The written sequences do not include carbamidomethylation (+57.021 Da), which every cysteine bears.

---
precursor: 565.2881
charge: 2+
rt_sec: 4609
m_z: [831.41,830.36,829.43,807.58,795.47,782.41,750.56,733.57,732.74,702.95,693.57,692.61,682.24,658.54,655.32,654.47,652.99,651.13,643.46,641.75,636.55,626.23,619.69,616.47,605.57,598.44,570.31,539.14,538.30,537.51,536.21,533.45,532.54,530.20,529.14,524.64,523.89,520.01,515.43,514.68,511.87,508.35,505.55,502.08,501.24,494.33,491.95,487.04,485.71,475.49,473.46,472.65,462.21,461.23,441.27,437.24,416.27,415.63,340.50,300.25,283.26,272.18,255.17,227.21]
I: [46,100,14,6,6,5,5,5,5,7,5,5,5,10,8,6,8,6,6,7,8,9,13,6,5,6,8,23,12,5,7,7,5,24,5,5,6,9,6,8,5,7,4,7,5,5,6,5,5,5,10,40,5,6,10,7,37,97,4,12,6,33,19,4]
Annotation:
* 441.27 = y4
* 570.31 = y5
* 830.36 = y7
* 415.63 = y7++
* 472.65 = y8++
* 300.25 = b2
* 272.18 = a2
* 831.41 = y7 M+1
Proposed peptide: WLPYEAGQR[Label:13C(6)15N(4)] [secure]
PTMs: a heavy SILAC label on R9
Theoretical neutral mass: 1128.5592 Da
Bonds covered: 4 of 8
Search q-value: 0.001
Measured neutral mass: 1128.562 Da
Order not fixed by the main ion series: P3-Y4, A6-R9

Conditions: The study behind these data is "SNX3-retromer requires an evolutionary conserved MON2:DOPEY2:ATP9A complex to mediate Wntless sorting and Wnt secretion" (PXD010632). The analysed material came from Homo sapiens. The study identifies interaction partners of the retromer-associated sorting nexin SNX3 in human cells to understand how SNX3-retromer sorts the Wnt chaperone Wntless. GFP, GFP-SNX3 and GFP-SNX12 expressing RPE-1 cells were SILAC-labelled, immunoisolated with GFP traps, pooled and analysed together in one multiplexed LC-MS/MS dataset. Conditions of this sample: strain: RPE-1; material: cell lysate; extract: GFP nanotrap immunoprecipitation; silac channels: GFP (light), GFP-SNX3 (medium), GFP-SNX12 (heavy). Protease: trypsin. Tandem mass spectra were obtained on LTQ Orbitrap Velos by means of CID fragmentation. MS2 resolution: low (0.5 m/z tolerance).